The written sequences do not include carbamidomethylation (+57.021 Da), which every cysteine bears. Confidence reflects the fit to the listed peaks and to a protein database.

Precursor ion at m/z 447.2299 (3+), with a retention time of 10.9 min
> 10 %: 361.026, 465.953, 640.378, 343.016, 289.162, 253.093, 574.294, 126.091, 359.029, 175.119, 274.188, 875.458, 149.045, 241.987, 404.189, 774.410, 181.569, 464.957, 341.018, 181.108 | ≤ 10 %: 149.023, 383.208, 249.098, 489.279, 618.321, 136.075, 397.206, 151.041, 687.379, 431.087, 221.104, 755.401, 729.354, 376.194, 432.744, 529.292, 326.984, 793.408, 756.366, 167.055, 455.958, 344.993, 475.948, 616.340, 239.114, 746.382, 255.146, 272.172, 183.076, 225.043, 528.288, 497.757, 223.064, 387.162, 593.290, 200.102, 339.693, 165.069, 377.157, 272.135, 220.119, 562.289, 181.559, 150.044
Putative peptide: AQQHTSIK[Acetyl]DNR
Match confidence: 0.99
Competing matches: -
Modified residues: acetylation on K8
Chemical formula: C54H90N20O20
Calculated mass: 1338.6640 Da
Share of listed intensity explained: 22%
Source protein: Zinc finger protein MSN2 (MSN2, P33748)
Species: Saccharomyces cerevisiae
Observed mass: 1338.668 Da
Residues the ladder does not order: A1-Q2, Q3-H4
Interpreted peaks: 126.09 (imm. K(ac)-17) | 175.12 (y1) | 183.08 (b2-17) | 200.10 (b2) | 272.14 (y2-17) | 289.16 (y2) | 387.16 (y3-17) | 404.19 (y3) | 497.76 (y8-18^2) | 574.29 (y4) | 687.38 (y5) | 774.41 (y6) | 875.46 (y7)

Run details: Sample species: Saccharomyces cerevisiae. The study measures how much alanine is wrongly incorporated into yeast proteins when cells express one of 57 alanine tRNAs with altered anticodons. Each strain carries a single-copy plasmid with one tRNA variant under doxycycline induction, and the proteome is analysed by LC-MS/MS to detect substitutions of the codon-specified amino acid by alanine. Sample conditions: material: cells; medium: medium lacking leucine and uracil. The enzyme used for digestion was trypsin. Which instrument and fragmentation? Orbitrap Eclipse and HCD.